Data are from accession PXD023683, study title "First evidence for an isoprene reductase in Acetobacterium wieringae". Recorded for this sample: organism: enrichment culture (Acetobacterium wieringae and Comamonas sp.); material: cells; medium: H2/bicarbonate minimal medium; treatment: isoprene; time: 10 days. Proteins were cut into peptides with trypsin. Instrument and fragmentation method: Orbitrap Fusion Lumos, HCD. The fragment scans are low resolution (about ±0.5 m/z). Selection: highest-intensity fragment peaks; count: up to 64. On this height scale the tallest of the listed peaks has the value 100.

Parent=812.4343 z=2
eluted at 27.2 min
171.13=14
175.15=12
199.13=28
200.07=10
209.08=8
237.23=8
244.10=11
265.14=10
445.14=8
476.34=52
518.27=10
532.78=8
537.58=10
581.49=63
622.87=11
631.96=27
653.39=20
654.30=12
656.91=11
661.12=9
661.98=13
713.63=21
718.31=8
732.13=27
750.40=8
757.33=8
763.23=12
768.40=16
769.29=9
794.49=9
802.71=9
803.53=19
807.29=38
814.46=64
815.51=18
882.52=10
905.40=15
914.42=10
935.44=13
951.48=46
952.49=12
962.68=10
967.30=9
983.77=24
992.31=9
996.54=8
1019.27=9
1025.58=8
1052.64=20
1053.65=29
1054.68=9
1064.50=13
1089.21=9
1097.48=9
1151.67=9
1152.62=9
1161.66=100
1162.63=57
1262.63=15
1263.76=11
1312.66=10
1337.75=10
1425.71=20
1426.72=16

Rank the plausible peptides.
VVYTPLHGSGNQPVR (high, 99%)

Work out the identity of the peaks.
a2 at 171.13, y1 at 175.15, b2 at 199.13, b4-H2O at 445.14, y9^2 at 476.34, y10^2 at 532.78, y11^2 at 581.49, y12^2 at 631.96, y6-NH3 at 653.39, y13^2 at 713.63, y7 at 757.33, prec-H2O^2 at 803.53, y8 at 814.46, y8+i at 815.51, y9 at 951.48, y9+i at 952.49, y10 at 1064.50, y11 at 1161.66, y11+i at 1162.63, y12 at 1262.63, y12+i at 1263.76, y13 at 1425.71, y13+i at 1426.72

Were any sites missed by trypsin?
No site was missed.